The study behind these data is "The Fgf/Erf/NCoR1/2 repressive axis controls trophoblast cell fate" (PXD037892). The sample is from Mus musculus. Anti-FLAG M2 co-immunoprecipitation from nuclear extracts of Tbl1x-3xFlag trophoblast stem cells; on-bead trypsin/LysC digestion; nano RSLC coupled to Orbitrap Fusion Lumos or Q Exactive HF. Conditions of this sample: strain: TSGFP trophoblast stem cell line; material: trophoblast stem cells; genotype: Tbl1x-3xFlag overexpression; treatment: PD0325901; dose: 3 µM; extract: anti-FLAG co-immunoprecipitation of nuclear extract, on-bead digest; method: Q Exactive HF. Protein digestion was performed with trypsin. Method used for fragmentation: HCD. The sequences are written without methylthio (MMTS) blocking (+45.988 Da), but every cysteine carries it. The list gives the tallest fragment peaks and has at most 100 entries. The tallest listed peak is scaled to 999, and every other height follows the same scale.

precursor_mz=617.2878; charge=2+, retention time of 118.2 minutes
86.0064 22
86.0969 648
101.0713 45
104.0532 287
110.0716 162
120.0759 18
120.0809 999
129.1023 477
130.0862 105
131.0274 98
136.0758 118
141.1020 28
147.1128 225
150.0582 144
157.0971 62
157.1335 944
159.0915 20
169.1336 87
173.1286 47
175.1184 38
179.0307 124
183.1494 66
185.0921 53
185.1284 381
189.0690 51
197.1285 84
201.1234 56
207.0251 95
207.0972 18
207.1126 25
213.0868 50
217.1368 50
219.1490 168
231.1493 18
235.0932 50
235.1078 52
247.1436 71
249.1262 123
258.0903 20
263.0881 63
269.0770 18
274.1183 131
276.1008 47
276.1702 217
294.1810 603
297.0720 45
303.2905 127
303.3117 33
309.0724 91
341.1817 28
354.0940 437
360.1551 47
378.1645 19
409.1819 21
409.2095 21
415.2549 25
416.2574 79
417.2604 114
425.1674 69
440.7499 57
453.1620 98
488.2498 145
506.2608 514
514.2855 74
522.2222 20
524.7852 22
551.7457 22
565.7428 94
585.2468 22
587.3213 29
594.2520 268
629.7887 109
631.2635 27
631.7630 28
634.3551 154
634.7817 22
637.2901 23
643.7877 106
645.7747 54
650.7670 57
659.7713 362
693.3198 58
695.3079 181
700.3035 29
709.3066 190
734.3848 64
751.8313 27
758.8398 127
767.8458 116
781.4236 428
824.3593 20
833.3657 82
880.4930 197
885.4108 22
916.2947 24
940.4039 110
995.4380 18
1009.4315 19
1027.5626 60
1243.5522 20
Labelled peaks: 147.11 = y1 +K; 294.18 = y2 +F; 409.21 = y3 +D; 506.26 = y4 +P; 634.36 = y5 +K; 781.42 = y6 +F; 880.49 = y7 +V; 440.75 = y7++; 1027.56 = y8 +F; 514.29 = y8++; 207.03 = b2 +GC; 354.09 = b3 +F; 453.16 = b4 +V; 940.40 = b8; 129.10 = y1-H2O; 130.09 = y1-NH3; 276.17 = y2-H2O; 488.25 = y4-H2O; 179.03 = a2; 425.17 = a4; 341.18 = int. KPD; 360.16 = int. PDF; 120.08 = imm(F)
Best hit: GCFVFKPDFK [90%]
Modifications: only the fixed ones | Theoretical neutral mass: 1232.5722 Da | Precursor error: -9.1 ppm | Matched intensity: 42% | Bonds covered: 8 of 9 | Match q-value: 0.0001 | Protein match: Origin recognition complex subunit 3 (Orc3, Q9JK30) | Protein positions: 16-25 | Taxon: Mus musculus | Measured neutral mass: 1232.561 Da